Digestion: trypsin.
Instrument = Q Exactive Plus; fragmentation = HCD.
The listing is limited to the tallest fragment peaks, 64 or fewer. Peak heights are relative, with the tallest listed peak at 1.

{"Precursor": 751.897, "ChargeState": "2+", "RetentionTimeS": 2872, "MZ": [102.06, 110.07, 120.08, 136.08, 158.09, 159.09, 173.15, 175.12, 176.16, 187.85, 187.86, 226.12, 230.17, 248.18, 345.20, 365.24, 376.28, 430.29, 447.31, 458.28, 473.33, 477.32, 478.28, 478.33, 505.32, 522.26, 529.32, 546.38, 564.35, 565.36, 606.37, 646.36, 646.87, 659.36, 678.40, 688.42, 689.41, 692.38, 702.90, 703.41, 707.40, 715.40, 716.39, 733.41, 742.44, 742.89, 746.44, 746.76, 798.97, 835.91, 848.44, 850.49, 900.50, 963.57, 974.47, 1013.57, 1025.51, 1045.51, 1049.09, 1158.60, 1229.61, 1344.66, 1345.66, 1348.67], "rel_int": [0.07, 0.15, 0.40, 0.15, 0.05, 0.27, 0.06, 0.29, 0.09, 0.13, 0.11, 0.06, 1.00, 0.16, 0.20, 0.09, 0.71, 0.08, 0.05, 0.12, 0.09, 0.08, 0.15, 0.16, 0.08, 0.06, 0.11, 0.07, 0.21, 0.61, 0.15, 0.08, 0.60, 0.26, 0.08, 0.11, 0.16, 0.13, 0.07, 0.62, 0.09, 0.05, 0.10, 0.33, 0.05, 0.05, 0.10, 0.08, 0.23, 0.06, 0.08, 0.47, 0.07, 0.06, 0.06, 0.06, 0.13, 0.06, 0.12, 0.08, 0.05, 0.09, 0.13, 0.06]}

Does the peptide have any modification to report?
Yes, the peptide carries a TMT 6/10/11-plex tag on the N-terminus.

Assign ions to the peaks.
175.12 [y1] | 478.28 [y4] | 974.47 [y8] | 1045.51 [y9] | 1158.60 [y10] | 345.20 [b1] | 458.28 [b2] | 529.32 [b3] | 692.38 [b4] | 1025.51 [b7] | 1229.61 [b9] | 158.09 [y1-NH3] | 430.29 [a2] | 742.89 [precursor-H2O(2+)] | 102.06 [immonium E] | 120.08 [immonium F] | 136.08 [immonium Y] | 230.17 [intact tag]

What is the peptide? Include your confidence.
[TMT6plex]-DLAYFGEFGVR, 99%

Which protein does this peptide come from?
Redox-sensing transcriptional repressor Rex (rex, A0A6P1ZL15), residues 59 to 69.